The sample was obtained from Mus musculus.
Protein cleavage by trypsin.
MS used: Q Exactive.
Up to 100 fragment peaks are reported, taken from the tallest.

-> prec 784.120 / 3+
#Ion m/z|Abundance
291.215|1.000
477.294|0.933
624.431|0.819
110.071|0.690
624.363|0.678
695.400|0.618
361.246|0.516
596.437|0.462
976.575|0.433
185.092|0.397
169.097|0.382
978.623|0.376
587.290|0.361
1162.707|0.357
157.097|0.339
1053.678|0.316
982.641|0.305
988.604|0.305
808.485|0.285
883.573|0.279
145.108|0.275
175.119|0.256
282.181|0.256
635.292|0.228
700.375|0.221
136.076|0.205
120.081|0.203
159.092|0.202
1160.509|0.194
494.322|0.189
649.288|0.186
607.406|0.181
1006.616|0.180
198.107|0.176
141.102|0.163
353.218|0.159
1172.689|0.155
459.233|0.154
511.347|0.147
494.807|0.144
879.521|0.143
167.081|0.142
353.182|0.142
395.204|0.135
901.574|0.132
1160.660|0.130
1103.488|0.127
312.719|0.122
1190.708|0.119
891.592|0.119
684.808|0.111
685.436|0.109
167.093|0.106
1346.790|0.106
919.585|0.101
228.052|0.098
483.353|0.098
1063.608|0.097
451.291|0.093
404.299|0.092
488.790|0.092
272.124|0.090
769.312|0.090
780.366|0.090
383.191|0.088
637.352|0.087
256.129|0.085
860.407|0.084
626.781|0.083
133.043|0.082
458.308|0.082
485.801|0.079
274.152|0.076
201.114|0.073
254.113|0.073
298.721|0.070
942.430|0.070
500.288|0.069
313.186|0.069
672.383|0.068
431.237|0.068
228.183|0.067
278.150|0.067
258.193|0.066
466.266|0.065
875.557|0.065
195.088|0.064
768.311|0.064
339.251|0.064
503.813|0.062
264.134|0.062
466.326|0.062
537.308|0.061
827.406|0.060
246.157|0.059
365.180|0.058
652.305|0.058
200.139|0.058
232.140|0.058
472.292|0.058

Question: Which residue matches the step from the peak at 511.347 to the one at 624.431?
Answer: The residue matching the gap of 113.084 is leucine or isoleucine (L/I), residue mass 113.084.

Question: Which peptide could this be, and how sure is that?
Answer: [+144.1021]-RPILPPTSPSPSPALAFWK[+144.1021]
Estimated probability: 0.99

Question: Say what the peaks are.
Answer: 291.215 = y1; 477.294 = y2; 624.431 = b4; 624.363 = y3; 695.400 = y4; 361.246 = b5^2; 596.437 = a4; 976.575 = y7; 185.092 = internal-SP; 169.097 = internal-PA; 978.623 = a8; 1162.707 = a10; 157.097 = internal-SP-CO; 988.604 = b8-H2O; 808.485 = y5; 145.108 = whole tag; 282.181 = internal-PAL; 120.081 = imm F; 159.092 = imm W; 494.322 = b3-NH3; 607.406 = b4-NH3; 1006.616 = b8; 141.102 = internal-PA-CO; 353.218 = internal-PALA; 1172.689 = b10-H2O; 511.347 = b3; 494.807 = b8-H2O^2; 879.521 = y6; 167.081 = internal-SP-H2O; 353.182 = internal-PSPA; 901.574 = b7-H2O; 1160.660 = y9; 312.719 = b4^2; 1190.708 = b10; 891.592 = a7; 919.585 = b7; 483.353 = a3; 1063.608 = y8; 451.291 = b7-H2O^2; 488.790 = y7^2; 272.124 = internal-SPS; 383.191 = internal-PPTS; 256.129 = internal-SPA; 254.113 = internal-SPS-H2O; 500.288 = internal-PALAF; 466.266 = internal-PSPAL; 503.813 = b8^2